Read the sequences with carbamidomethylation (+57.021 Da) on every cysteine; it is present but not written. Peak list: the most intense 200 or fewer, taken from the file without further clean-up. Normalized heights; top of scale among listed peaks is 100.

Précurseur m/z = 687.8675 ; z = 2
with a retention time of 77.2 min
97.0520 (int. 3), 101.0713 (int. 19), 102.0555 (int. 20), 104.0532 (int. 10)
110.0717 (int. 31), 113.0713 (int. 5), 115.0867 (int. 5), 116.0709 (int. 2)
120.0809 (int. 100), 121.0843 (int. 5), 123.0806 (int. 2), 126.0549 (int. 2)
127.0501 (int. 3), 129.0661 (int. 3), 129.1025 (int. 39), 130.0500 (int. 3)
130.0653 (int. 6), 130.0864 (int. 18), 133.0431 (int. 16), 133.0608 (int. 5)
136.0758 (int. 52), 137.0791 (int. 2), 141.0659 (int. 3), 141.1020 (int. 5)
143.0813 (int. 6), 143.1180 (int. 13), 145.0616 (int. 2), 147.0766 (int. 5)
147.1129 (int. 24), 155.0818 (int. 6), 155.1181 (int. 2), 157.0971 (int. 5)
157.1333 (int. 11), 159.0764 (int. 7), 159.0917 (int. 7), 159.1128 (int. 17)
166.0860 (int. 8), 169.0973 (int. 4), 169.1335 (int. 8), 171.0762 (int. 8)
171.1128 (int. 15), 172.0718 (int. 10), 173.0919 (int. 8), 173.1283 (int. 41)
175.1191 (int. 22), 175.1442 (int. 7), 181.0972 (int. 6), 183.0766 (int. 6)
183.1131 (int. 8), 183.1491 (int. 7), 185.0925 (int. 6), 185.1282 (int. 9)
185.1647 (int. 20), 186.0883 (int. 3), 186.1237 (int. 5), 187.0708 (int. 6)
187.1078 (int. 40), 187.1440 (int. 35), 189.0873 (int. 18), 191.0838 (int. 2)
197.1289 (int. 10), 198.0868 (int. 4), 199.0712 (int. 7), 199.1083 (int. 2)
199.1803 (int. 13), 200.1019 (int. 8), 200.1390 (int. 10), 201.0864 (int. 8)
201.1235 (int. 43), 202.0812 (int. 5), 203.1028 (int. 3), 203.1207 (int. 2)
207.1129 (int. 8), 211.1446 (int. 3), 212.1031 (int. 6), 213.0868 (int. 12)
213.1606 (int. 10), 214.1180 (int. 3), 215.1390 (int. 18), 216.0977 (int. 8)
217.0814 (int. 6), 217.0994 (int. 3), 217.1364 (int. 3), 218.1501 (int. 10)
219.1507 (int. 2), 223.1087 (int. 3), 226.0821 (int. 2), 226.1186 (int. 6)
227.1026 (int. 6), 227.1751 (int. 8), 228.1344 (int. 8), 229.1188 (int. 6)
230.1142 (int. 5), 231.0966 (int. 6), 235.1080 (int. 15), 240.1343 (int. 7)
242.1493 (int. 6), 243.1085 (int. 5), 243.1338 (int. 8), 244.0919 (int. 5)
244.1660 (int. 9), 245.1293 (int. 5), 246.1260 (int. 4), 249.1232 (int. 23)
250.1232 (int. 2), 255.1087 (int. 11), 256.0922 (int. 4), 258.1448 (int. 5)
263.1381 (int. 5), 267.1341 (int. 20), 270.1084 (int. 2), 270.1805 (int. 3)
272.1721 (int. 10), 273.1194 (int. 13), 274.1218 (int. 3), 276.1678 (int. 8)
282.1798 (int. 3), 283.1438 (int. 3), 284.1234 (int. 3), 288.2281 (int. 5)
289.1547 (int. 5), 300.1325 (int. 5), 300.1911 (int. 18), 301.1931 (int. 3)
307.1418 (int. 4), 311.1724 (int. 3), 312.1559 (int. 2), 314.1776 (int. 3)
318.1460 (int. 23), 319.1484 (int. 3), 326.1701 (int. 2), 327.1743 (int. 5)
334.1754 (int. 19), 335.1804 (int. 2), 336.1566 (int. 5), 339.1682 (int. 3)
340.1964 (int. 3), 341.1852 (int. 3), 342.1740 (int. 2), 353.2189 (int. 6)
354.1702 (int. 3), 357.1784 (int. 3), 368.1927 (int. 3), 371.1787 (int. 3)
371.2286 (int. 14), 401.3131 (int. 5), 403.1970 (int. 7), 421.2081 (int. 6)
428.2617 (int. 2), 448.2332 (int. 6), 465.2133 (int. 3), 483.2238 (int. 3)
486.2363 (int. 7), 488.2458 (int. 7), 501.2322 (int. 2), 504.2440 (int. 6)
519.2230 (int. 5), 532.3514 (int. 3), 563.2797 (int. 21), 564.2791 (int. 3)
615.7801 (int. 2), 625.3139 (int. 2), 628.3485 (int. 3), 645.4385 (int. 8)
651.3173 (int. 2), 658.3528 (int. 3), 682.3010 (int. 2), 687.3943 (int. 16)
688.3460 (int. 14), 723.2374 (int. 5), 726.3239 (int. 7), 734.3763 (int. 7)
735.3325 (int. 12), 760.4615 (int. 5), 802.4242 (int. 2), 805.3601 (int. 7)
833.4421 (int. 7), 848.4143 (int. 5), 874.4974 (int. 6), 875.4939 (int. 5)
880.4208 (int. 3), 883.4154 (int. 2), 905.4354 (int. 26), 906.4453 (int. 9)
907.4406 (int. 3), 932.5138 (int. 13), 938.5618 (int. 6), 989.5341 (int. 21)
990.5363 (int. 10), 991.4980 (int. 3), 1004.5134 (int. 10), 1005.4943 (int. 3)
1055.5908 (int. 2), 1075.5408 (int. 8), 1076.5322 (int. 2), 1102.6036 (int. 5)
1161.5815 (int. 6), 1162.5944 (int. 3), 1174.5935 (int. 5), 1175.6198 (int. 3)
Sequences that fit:
1) SIVAVGLGDGPFDK: very strong
PTMs: none | Molecular formula: C62H99N15O20 | Neutral mass: 1373.720 Da | Termini: one end was not made by the enzyme | Order not shown by the fragments: S1-I2, G8-D9, G10-D13
Peak assignments: 120.0809 imm(F), 121.0843 imm(F) M+1, 129.1025 y1-H2O+, 130.0864 y1-NH3+, 147.1129 y1+, 173.1283 a2+, 183.1131 b2-H2O+, 201.1235 b2+, 228.1344 int(AVG), 270.1084 int(DGP), 270.1805 int(VAV), 282.1798 b3-H2O+, 300.1911 b3+, 301.1931 b3+ M+1, 353.2189 b4-H2O+, 371.2286 b4+, 488.2458 y4-H2O+, 563.2797 y5+, 564.2791 y5+ M+1, 735.3325 y7+, 848.4143 y8+, 905.4354 y9+, 906.4453 y9+ M+1, 907.4406 y9+ M+2, 1004.5134 y10+, 1075.5408 y11+

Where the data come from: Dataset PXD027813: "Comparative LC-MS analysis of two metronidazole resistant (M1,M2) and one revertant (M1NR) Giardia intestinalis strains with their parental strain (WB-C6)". The sample was prepared from Giardia lamblia ATCC 50803. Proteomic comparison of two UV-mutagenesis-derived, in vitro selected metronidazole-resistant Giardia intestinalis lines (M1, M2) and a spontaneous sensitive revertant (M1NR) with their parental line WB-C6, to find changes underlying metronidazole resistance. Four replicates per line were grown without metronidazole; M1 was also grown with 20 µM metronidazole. Experimental condition: material: trophozoite cells; medium: TYI-S-33; strain: WB-C6; genotype: parental, metronidazole sensitive. Protein cleavage by trypsin. Spectra were recorded on Q Exactive Plus using HCD fragmentation.